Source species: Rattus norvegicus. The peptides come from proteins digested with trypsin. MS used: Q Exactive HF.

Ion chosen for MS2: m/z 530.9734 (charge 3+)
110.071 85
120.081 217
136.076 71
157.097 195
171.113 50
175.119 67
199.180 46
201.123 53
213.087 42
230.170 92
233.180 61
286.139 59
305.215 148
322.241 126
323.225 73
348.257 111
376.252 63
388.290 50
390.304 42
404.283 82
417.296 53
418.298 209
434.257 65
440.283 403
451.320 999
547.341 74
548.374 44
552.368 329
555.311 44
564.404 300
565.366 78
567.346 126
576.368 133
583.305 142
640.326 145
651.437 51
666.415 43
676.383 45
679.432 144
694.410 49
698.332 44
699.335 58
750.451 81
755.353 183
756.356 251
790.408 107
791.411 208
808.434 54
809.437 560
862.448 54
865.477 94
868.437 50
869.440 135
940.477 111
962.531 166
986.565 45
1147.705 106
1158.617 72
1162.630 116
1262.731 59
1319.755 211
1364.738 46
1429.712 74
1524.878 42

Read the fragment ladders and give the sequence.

The precursor ion (m/z 530.9734, charge 3+) has a neutral mass of 1589.898 Da.

y ladder, starting at 19.018 for water plus a proton, read from the C-terminus:
y1 451.320: +432.302 = K(+304.21)
y2 552.368: +101.048 = T
y3 651.437: +99.069 = V
Gap from the last y ion to MH+: 939.47 = residues not identified by this step

In the b series, reading runs from the N-terminus and begins at a proton (1.007):
b1 418.298: +417.291 = L/I with the terminal +304.21
b2 565.366: +147.068 = F
b3 694.410: +129.044 = E
b4 809.437: +115.027 = D
b5 940.477: +131.040 = M
From the final b ion to the whole peptide (MH+ minus water): 632.42 = residues not identified by this step

Sequence matched: [TMTpro]-LFEDMVTK[TMTpro] (theoretical mass 1589.898 Da). The mass differences alone cannot distinguish L from I.

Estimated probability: 99%
What each peak is: y1 = 451.320, b4 = 809.437, y2 = 552.368, Imm-F = 120.081, b1 = 418.298, whole tag = 305.215, b5 = 940.477, b2 = 565.366, y3 = 651.437, b3 = 694.410, a3 = 666.415, a1 = 390.304